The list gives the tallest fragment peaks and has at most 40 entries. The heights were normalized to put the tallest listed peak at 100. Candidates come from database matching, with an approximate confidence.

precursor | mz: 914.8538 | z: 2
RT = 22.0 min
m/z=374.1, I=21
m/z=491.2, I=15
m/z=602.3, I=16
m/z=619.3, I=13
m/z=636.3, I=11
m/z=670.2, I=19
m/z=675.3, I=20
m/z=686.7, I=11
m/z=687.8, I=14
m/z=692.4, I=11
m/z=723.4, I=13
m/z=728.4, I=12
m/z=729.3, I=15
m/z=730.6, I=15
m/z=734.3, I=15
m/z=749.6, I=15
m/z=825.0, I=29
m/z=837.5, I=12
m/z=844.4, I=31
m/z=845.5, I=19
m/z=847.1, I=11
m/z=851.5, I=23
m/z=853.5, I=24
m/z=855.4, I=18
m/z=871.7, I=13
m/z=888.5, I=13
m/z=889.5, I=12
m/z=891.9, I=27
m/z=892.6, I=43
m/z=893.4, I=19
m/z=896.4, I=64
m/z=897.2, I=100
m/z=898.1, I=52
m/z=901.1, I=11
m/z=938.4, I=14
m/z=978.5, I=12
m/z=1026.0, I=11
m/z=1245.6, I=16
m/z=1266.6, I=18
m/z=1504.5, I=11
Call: GGGGGGYGSGGSSYGSGGGSYGS (uncertain)
Fragment assignments:
m/z=374.1, I=21 [?]
m/z=491.2, I=15 [?]
m/z=602.3, I=16 [?]
m/z=619.3, I=13 [?]
m/z=636.3, I=11 [?]
m/z=670.2, I=19 [?]
m/z=675.3, I=20 [?]
m/z=686.7, I=11 [?]
m/z=687.8, I=14 [?]
m/z=692.4, I=11 [?]
m/z=723.4, I=13 [?]
m/z=728.4, I=12 [y9]
m/z=729.3, I=15 [?]
m/z=730.6, I=15 [?]
m/z=734.3, I=15 [?]
m/z=749.6, I=15 [?]
m/z=825.0, I=29 [?]
m/z=837.5, I=12 [?]
m/z=844.4, I=31 [?]
m/z=845.5, I=19 [?]
m/z=847.1, I=11 [?]
m/z=851.5, I=23 [b12]
m/z=853.5, I=24 [?]
m/z=855.4, I=18 [?]
m/z=871.7, I=13 [?]
m/z=888.5, I=13 [?]
m/z=889.5, I=12 [?]
m/z=891.9, I=27 [?]
m/z=892.6, I=43 [?]
m/z=893.4, I=19 [?]
m/z=896.4, I=64 [?]
m/z=897.2, I=100 [?]
m/z=898.1, I=52 [?]
m/z=901.1, I=11 [?]
m/z=938.4, I=14 [b13]
m/z=978.5, I=12 [y11]
m/z=1026.0, I=11 [?]
m/z=1245.6, I=16 [b16]
m/z=1266.6, I=18 [y15]
m/z=1504.5, I=11 [?]

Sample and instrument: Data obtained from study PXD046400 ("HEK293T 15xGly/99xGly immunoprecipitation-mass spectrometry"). The material is from Homo sapiens. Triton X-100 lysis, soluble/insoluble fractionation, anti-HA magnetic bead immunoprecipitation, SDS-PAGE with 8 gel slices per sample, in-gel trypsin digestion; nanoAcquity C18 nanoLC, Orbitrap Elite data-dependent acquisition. Sample details: strain: HEK293T; material: cells; extract: anti-HA immunoprecipitate. The enzyme used for digestion was trypsin. Mass spectrometer: LTQ Orbitrap Elite. Fragmentation method: CID. MS2 resolution: low (0.5 m/z tolerance).